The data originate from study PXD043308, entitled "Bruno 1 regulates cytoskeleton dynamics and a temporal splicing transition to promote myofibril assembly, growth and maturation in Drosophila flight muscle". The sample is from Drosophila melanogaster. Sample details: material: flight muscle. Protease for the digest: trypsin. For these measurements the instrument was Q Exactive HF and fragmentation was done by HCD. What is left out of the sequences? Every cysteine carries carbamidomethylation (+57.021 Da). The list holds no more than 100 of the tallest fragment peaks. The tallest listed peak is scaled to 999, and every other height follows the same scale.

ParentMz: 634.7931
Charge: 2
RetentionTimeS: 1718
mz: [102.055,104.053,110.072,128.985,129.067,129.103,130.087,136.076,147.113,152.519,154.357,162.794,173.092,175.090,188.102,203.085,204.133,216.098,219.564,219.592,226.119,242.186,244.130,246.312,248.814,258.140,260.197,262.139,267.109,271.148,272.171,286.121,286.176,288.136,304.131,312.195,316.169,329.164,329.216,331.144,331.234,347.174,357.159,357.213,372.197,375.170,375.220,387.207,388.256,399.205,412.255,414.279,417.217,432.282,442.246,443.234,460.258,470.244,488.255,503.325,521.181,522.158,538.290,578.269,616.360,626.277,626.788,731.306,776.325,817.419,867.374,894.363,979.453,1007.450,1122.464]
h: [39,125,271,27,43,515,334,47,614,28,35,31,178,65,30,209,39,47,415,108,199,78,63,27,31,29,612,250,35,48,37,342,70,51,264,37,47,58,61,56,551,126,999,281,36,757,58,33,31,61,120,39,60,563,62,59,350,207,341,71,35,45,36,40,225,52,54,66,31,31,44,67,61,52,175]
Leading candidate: NTEDRDYLDK, probability 90%; alternatively NTERDDYLDK, probability 5%
Modified residues: none | Calculated mass: 1267.5681 Da | Precursor error: +2.8 ppm | Intensity explained: 24% | Backbone bonds with an ion: 5 of 9 | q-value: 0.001 | Protein: [F-actin]-monooxygenase Mical (Mical, Q86BA1) | Position in protein: 2297-2306 | Organism: Drosophila melanogaster
Annotated peaks (top candidate):
102.055  Imm-E
129.103  y1-H2O
130.087  y1-NH3
136.076  Imm-Y
147.113  y1
188.102  a2
216.098  b2
244.130  y2-H2O
262.139  y2
357.213  y3-H2O
375.220  y3
538.290  y4
626.277  prec-NH3²⁺
731.306  b6
894.363  b7
979.453  a8
1007.450  b8
1122.464  b9